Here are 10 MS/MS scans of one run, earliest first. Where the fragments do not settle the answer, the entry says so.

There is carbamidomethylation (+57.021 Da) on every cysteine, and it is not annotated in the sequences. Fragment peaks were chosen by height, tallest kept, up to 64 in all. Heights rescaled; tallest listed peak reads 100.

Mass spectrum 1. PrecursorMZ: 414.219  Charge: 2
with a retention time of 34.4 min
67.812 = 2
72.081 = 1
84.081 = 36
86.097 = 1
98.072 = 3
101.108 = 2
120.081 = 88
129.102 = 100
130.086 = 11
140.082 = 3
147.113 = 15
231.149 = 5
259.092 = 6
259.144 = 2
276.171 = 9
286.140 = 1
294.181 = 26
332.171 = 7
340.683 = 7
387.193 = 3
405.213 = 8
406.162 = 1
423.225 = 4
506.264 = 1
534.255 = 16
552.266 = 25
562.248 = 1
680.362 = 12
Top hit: no confident match

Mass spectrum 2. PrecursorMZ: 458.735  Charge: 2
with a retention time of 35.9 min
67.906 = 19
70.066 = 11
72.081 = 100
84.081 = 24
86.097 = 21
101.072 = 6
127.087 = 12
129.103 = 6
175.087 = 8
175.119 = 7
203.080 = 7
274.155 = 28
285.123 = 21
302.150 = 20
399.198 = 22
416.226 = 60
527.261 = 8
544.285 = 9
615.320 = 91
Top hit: unknown

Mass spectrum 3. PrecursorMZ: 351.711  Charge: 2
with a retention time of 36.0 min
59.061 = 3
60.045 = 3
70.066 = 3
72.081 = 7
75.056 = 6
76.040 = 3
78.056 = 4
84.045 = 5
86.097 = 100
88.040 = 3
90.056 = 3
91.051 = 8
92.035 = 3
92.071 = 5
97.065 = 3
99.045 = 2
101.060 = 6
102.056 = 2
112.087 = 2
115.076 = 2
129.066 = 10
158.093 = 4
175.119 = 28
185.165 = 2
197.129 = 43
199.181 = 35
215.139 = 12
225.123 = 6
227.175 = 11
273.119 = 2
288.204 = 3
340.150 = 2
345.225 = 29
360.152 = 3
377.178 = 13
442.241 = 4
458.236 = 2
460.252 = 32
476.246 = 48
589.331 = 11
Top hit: no reliable match

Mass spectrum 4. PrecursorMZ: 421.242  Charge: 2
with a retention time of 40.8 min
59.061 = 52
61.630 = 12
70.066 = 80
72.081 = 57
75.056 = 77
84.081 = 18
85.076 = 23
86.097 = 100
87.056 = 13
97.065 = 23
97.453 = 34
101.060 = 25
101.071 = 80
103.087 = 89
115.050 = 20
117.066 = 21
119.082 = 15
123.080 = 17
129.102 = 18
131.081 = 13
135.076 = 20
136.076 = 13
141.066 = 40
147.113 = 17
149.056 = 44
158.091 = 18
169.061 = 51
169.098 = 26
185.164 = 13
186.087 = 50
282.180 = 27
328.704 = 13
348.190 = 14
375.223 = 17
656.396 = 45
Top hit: unassigned

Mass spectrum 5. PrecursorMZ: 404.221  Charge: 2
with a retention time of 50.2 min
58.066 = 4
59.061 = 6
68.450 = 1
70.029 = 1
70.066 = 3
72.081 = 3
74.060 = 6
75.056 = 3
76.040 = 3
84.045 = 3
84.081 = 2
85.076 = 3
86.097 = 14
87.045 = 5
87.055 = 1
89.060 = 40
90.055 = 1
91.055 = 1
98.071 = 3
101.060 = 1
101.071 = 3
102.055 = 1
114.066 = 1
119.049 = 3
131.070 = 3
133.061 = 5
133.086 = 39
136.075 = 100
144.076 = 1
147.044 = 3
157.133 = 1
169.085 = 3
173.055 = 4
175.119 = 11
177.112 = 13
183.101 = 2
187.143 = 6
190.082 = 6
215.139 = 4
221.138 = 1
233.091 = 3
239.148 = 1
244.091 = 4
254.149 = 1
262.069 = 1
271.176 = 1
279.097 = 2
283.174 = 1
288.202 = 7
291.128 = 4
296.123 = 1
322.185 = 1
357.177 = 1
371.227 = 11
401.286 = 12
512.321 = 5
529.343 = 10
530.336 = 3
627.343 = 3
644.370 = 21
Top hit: no confident match

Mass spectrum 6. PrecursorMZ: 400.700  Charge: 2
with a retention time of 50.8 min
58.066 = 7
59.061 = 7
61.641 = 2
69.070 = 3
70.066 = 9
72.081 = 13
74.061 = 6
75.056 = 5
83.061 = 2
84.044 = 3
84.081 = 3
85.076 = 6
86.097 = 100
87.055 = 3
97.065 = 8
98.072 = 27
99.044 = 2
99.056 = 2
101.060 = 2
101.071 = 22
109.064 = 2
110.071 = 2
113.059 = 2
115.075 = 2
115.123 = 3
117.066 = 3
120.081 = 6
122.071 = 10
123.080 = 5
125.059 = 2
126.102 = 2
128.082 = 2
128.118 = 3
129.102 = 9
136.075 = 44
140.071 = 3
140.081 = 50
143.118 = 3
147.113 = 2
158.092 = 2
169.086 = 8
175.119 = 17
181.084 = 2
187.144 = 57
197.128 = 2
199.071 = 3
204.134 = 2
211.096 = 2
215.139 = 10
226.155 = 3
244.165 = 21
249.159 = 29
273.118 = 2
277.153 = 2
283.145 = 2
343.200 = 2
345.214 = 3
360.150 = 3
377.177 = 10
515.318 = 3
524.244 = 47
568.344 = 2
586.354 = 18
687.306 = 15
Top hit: not identified

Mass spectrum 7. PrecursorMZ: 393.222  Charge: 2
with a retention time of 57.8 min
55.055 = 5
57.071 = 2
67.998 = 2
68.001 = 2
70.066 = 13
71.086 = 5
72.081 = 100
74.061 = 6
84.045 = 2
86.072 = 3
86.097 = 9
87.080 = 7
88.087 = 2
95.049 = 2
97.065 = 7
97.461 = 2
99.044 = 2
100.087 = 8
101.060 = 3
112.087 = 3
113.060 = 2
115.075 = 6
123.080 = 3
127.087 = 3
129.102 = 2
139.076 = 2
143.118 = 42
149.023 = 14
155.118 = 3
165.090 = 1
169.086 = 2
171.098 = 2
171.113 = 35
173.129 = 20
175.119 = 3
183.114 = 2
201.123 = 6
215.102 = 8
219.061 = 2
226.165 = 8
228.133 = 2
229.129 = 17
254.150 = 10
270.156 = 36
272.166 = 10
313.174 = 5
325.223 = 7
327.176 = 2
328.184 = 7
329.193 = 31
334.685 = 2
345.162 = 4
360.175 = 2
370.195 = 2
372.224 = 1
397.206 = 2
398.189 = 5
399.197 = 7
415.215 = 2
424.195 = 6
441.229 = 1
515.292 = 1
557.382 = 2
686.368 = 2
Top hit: no confident match

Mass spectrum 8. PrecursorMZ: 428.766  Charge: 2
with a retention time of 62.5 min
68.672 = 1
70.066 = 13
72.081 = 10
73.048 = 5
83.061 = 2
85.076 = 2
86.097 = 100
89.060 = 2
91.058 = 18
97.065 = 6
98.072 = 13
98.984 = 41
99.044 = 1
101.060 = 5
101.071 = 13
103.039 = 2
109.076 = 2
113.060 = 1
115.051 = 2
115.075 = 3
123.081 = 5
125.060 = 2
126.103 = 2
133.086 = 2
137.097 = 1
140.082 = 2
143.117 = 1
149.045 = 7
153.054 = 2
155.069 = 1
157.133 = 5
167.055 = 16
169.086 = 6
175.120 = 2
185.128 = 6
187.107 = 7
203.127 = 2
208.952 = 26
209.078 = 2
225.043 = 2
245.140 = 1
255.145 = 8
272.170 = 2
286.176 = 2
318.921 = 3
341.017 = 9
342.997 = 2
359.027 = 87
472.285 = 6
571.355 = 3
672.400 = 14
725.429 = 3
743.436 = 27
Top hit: no confident match

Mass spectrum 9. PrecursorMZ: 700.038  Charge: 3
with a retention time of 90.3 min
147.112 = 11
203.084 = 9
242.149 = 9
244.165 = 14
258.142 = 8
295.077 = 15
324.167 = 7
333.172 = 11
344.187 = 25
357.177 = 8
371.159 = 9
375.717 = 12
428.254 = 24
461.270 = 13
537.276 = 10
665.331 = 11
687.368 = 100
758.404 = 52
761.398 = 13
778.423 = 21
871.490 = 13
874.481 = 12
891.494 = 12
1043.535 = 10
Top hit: no confident match

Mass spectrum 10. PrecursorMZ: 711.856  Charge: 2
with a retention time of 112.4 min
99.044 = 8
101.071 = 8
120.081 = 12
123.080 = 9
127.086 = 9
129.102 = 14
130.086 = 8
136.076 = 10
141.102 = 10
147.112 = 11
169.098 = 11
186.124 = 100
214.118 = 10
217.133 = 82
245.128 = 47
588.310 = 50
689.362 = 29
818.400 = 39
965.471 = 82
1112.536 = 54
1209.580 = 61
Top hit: not identified

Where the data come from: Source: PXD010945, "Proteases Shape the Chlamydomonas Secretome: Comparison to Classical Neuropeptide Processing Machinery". Species of origin: Chlamydomonas reinhardtii. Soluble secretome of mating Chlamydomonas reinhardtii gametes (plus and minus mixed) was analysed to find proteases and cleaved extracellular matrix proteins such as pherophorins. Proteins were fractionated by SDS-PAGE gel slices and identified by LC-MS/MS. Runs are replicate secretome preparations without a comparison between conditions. Experimental condition: material: soluble secretome of mating gametes; extract: SDS-PAGE gel slice, tryptic digest. The proteins had been digested by trypsin. Data were collected on Orbitrap Fusion.